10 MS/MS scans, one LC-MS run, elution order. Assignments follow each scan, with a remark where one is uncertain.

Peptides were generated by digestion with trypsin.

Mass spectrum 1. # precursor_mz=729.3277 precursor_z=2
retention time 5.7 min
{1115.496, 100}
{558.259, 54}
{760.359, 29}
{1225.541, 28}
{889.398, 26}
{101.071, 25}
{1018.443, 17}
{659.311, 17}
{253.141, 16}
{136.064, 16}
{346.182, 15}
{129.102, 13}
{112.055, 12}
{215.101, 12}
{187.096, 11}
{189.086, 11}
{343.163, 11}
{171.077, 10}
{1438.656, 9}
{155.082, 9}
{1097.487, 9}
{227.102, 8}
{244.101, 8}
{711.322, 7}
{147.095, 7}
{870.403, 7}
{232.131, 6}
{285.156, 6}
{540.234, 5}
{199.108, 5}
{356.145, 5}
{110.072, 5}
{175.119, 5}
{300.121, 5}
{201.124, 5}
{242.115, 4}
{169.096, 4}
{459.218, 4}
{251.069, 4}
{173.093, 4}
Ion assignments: 175.119 is y1; 346.182 is y3; 558.259 is y5; 659.311 is y6; 760.359 is y7; 889.398 is y8; 1018.443 is y9; 1115.496 is y10; 215.101 is b2; 343.163 is b3; 1097.487 is y10-H2O; 1225.541 is y11-H2O; 199.108 is int(TP); 227.102 is int(PE); 356.145 is int(PEE); 101.071 is immonium Q
Peptide call: VDQPEETTPDNGR - 99%

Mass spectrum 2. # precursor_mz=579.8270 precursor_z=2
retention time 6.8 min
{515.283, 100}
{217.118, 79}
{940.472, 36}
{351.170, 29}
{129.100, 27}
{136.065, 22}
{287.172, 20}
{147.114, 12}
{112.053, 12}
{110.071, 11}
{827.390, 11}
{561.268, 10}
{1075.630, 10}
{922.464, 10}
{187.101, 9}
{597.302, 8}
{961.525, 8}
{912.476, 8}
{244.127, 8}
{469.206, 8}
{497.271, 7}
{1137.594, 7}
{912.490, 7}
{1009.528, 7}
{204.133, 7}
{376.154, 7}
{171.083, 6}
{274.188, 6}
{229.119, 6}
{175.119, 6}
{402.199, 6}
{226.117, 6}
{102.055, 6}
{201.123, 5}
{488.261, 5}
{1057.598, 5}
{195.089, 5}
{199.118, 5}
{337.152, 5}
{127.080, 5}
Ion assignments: -
Peptide call: no confident match

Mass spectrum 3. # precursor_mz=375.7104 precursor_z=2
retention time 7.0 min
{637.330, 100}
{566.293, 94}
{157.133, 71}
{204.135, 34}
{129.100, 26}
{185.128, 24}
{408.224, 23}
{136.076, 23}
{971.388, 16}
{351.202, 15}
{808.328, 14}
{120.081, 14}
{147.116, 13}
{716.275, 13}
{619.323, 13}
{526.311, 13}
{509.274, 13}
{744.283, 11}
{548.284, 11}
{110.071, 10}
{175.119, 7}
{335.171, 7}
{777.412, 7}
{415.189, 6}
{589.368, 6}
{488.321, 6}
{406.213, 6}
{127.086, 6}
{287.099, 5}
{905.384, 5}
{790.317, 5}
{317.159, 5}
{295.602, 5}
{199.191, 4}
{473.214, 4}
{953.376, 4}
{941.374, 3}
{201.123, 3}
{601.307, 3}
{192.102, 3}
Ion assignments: 204.135 is y2; 351.202 is y3; 408.224 is y4; 509.274 is y5; 566.293 is y6; 637.330 is y7; 185.128 is b2; 548.284 is y6-H2O; 619.323 is y7-H2O; 157.133 is a2; 120.081 is immonium F
Peptide call: LAGTGFGK - 99%

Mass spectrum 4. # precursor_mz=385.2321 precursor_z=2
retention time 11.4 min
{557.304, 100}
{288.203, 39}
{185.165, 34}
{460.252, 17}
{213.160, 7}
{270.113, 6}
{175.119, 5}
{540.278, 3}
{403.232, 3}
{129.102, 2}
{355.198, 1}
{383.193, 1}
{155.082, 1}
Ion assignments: 175.119 is y1; 288.203 is y2; 403.232 is y3; 460.252 is y4; 557.304 is y5; 213.160 is b2; 540.278 is y5-NH3; 185.165 is a2; 155.082 is int(PG); 383.193 is int(PGDL)
Peptide call: IVPGDLR - 95%

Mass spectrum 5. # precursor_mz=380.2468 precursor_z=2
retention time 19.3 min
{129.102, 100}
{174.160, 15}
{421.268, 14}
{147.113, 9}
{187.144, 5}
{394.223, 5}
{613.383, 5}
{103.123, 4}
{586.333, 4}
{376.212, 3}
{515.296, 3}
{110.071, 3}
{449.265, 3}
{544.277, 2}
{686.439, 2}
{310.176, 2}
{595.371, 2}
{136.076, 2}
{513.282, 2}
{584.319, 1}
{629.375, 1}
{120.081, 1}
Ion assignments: -
Peptide call: no peptide assigned

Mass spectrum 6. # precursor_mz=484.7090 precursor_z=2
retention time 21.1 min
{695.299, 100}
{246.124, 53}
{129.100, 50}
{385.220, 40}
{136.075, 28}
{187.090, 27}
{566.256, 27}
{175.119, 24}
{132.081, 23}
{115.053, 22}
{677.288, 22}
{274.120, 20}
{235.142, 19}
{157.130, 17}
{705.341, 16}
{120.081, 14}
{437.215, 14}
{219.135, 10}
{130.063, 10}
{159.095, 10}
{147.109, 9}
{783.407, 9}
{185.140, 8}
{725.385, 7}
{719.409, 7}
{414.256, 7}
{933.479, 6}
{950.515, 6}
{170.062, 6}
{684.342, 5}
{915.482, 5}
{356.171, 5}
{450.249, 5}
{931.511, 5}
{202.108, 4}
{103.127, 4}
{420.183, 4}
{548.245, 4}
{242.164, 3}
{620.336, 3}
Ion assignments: 175.119 is y1; 437.215 is y3; 566.256 is y4; 695.299 is y5; 274.120 is b2; 420.183 is y3-NH3; 548.245 is y4-H2O; 677.288 is y5-H2O; 246.124 is a2; 120.081 is immonium F
Peptide call: SWEEFDR - 70% or something unlisted - 30%

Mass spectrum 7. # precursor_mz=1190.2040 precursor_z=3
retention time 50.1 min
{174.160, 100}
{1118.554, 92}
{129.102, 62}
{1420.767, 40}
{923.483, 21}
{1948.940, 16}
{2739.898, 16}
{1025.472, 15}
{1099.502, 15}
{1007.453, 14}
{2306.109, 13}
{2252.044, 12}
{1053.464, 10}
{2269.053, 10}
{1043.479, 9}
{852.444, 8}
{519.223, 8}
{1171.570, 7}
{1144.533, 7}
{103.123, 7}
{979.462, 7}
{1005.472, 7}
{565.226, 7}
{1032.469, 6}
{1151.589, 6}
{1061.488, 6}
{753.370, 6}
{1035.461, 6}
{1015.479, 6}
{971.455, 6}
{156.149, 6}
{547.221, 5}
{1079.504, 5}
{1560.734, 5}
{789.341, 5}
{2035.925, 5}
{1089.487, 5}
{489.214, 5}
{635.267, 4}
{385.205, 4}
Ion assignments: -
Peptide call: no peptide assigned

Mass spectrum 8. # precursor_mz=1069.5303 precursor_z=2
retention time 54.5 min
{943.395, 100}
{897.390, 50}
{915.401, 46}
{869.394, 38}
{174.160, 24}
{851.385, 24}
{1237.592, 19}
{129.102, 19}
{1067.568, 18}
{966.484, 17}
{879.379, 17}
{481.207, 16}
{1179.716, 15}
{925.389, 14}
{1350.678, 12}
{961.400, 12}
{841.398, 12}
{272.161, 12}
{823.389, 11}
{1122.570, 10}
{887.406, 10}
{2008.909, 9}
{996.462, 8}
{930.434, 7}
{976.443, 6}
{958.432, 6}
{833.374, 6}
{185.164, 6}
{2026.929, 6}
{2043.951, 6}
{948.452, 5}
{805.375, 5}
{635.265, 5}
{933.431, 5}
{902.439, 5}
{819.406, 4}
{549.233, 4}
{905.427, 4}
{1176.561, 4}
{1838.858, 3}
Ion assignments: -
Peptide call: no peptide assigned

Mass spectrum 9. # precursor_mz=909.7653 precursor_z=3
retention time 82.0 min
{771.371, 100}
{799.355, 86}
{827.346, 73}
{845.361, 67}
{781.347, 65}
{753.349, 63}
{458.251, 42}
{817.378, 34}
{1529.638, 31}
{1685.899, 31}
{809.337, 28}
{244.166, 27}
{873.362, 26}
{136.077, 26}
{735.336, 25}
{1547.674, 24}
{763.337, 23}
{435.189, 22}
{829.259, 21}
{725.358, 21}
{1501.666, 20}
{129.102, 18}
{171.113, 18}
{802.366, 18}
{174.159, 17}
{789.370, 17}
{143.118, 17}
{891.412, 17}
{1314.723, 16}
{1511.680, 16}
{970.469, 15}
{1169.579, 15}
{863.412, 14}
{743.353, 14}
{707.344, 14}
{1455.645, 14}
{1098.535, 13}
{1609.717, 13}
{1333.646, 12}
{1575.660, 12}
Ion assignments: -
Peptide call: none found

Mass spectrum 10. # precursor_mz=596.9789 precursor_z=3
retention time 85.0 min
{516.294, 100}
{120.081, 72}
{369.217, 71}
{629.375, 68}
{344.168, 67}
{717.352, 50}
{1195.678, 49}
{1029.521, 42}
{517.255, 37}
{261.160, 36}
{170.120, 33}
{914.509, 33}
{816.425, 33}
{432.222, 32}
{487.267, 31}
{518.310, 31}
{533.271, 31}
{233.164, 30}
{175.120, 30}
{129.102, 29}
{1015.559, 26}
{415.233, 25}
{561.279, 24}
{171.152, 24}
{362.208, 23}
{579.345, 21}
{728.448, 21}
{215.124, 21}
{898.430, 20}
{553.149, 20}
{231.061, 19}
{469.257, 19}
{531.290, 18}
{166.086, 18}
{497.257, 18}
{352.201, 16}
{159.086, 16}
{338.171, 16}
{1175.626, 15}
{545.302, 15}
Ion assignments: 175.120 is y1; 516.294 is y4; 629.375 is y5; 728.448 is y6; 914.509 is y8; 1015.559 is y9; 231.061 is b2; 352.201 is y3-NH3; 120.081 is immonium F
Peptide call: DDLITCLTGEVIFPPR - 99%
Apparently also in the isolation window: FTLEVVDAVVDAVGAER/3 at m/z 597.32, with 362.208 is b3; 432.222 is y4; 531.290 is y5; 717.352 is y7; 816.425 is y8